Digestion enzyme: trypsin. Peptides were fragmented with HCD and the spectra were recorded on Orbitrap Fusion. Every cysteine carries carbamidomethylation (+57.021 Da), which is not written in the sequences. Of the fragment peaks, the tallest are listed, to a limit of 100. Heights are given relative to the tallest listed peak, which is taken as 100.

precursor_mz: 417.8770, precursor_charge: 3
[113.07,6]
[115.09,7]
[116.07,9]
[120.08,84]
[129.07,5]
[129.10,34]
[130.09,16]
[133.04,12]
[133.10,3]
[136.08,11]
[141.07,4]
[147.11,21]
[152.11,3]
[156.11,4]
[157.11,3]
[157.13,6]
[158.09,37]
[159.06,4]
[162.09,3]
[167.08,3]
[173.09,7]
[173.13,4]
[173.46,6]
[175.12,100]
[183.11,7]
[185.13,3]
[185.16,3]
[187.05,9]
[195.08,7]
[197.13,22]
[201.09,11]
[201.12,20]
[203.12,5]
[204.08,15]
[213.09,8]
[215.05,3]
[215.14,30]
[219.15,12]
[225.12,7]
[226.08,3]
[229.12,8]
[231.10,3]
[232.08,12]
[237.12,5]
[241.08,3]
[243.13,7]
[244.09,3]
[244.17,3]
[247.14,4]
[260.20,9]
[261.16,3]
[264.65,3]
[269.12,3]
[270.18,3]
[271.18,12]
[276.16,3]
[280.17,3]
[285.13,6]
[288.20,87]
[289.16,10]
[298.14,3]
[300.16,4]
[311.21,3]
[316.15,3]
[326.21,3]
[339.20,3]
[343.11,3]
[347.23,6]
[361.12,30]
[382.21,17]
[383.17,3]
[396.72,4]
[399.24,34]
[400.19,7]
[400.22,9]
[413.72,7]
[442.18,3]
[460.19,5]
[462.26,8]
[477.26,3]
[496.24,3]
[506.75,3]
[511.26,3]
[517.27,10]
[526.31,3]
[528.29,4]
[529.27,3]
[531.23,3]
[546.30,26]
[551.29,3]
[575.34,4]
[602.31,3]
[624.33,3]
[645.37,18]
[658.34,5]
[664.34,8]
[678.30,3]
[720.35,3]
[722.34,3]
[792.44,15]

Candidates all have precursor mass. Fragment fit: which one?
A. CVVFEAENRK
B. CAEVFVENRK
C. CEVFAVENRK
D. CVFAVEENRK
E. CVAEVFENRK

Answer: B

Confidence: very high
Peak assignments:
- 120.08: immonium F
- 129.10: y1-H2O
- 361.12: b3
- 546.30: y4
- 147.11: y1
- 645.37: y5
- 130.09: y1-NH3
- 204.08: a2
- 792.44: y6
- 232.08: b2
- 133.04: a1
- 400.19: internal ENR
- 460.19: b4
- 528.29: y4-H2O
- 300.16: internal AEV
- 396.72: y6^2+
- 343.11: b3-H2O
- 529.27: y4-NH3
- 442.18: b4-H2O
- 264.65: y4-H2O^2+